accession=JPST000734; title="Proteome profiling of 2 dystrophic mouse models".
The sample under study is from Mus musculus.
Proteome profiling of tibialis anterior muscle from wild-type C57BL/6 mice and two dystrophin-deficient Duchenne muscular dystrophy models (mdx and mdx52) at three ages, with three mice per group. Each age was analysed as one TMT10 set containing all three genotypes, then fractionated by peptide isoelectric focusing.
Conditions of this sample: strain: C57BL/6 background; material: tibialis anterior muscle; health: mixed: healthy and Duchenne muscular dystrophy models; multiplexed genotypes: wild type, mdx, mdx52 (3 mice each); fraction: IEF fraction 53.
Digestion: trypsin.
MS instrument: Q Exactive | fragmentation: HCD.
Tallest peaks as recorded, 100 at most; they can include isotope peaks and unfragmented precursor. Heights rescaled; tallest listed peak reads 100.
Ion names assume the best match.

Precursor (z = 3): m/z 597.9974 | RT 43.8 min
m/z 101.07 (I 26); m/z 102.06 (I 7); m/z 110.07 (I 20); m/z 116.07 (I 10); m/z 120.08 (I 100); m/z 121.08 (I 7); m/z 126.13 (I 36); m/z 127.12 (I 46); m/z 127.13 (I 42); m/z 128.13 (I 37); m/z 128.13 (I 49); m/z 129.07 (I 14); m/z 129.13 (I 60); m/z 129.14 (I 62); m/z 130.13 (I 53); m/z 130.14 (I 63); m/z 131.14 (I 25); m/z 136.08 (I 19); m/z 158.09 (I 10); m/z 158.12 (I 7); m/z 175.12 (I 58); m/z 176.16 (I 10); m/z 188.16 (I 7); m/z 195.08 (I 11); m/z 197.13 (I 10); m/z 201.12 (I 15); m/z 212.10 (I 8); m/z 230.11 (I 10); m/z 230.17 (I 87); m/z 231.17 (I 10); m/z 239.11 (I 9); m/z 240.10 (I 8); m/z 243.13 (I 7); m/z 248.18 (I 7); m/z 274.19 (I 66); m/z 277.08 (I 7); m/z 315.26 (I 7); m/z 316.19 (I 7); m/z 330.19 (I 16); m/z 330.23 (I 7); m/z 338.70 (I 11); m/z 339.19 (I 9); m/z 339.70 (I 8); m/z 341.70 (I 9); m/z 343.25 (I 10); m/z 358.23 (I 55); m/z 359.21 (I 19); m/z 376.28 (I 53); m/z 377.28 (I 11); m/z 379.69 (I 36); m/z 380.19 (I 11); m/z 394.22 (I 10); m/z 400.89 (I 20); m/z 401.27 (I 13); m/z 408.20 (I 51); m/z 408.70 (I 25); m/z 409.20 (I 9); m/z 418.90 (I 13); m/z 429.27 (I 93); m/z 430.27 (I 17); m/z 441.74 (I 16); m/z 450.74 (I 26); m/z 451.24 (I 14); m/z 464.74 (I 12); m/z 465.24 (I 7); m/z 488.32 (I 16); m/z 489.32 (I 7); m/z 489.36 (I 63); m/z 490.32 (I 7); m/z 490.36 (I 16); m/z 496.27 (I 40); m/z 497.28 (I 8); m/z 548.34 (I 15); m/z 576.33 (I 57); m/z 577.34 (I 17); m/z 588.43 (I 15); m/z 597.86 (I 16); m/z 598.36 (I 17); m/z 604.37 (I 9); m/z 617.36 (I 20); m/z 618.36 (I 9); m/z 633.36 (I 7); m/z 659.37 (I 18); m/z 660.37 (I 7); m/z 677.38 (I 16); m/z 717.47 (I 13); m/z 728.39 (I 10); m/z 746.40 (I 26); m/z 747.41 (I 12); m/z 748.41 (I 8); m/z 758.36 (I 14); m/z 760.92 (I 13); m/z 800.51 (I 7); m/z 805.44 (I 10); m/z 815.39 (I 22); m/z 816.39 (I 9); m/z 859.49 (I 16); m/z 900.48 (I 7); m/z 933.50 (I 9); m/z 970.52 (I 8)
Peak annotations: 102.06 imm E | 110.07 imm H | 120.08 imm F | 121.08 imm F iso1 | 126.13 tag reporter | 127.12 tag reporter | 127.13 tag reporter | 128.13 tag reporter | 128.13 tag reporter | 129.13 tag reporter | 129.14 tag reporter | 130.13 tag reporter | 130.14 tag reporter | 131.14 tag reporter | 230.17 intact tag | 231.17 intact tag iso1 | 359.21 b1 | 376.28 y1 | 377.28 y1 iso1 | 379.69 b4(2+) | 380.19 b4(2+) iso1 | 408.20 b5(2+) | 408.70 b5(2+) iso1 | 409.20 b5(2+) iso2 | 464.74 b6(2+) | 465.24 b6(2+) iso1 | 489.36 y2 | 490.36 y2 iso1 | 496.27 b2 | 497.28 b2 iso1 | 588.43 y3 | 717.47 y4 | 758.36 b4 | 800.51 y5-64 | 815.39 b5 | 816.39 b5 iso1
Sequence: [+229.1629]-EHFDGIM[+15.9949]EVLK[+229.1629], confident
PTMs: a TMT 6/10/11-plex tag on the N-terminus, oxidation on M7 and a TMT 6/10/11-plex tag on K11 | Monoisotopic mass: 1790.9643 Da | Precursor error: +3.4 ppm | Share of listed intensity explained: 52% | Cleavages seen: 9 of 10 | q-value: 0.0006 | Protein match: Uncharacterized aarF domain-containing protein kinase 5 (Adck5, Q80V03) | Protein positions: 461-471 | Neutral mass: 1790.970 Da